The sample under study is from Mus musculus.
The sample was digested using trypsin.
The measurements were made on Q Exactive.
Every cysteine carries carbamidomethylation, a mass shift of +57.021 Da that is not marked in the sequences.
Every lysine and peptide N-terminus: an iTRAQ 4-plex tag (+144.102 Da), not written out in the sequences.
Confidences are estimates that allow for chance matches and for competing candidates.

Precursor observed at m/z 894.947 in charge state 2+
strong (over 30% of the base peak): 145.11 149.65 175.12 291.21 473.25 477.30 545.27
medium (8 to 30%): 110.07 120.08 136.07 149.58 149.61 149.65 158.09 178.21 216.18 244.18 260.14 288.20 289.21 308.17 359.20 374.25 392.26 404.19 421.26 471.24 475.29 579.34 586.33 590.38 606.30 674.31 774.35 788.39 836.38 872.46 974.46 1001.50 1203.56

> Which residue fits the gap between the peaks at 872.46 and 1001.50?
A gap of 129.04 fits glutamate (E), residue mass 129.04.

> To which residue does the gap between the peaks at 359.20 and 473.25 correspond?
The observed gap, 114.05, agrees with the residue mass of asparagine (N), 114.04.

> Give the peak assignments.
175.12 [y1+], 404.19 [y3+], 872.46 [y8+], 1001.50 [y9+], 1203.56 [y11+], 244.18 [b1+], 359.20 [b2+], 473.25 [b3+], 586.33 [b4+], 788.39 [b6+], 974.46 [b8+], 158.09 [y1-NH3+], 216.18 [a1+], 145.11 [whole tag]

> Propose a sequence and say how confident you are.
VDNLSDEGALNINDR, 0.99

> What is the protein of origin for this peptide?
Protein transport protein Sec24A (Sec24a, Q3U2P1), residues 946 to 960.